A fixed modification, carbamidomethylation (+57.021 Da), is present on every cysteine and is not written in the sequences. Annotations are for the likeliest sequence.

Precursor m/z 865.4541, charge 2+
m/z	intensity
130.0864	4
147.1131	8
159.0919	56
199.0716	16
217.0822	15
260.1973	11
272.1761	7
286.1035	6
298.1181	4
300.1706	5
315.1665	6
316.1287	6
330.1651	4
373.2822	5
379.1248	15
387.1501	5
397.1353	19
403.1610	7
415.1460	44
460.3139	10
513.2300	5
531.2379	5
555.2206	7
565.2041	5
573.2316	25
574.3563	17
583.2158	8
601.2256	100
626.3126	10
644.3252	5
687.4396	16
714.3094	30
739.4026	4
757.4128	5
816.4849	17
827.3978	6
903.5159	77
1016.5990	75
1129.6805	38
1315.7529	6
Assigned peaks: 147.1131 is y_1, 260.1973 is y_2, 373.2822 is y_3, 460.3139 is y_4, 574.3563 is y_5, 687.4396 is y_6, 816.4849 is y_7, 903.5159 is y_8, 1016.5990 is y_9, 1129.6805 is y_10, 1315.7529 is y_11, 199.0716 is b_2, 286.1035 is b_3, 415.1460 is b_4, 601.2256 is b_5, 714.3094 is b_6, 827.3978 is b_7, 130.0864 is y_1-17, 757.4128 is y_13-18^2+, 397.1353 is b_4-18, 583.2158 is b_5-18, 387.1501 is a_4, 573.2316 is a_5, 217.0822 is SE internal, 272.1761 is WL-28 internal, 298.1181 is EW-18 internal, 300.1706 is WL internal, 315.1665 is INS internal, 316.1287 is EW internal, 330.1651 is LSE internal, 403.1610 is SEW internal, 159.0919 is Imm-W
Proposed peptide: [Gln->pyro-Glu]-QSSEWLLSEINSIIK
Chance of being right: 99%
Chemical formula: C78H124N18O26; Calculated mass: 1728.8934 Da; Matched intensity: 92%; Bonds covered: 13 of 14; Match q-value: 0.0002; Source protein: Peptide hydrolase (BJF96_g2370, A0A366PI65); Protein's organism: Verticillium dahliae; Measured neutral mass: 1728.894 Da; Residues whose order the peaks leave open: Q1-S2

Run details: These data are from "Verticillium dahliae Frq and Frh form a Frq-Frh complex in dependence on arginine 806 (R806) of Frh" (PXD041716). Source species: Verticillium dahliae JR2. Sample conditions: strain: JR2; material: mycelium; medium: simulated xylem medium; time: 2 days; extract: GFP pull-down eluate. The enzyme used for digestion was trypsin. The mass spectrometer was Q Exactive HF. The peak lists were processed by MaxQuant, which moves fragments of known charge to their 1+ m/z.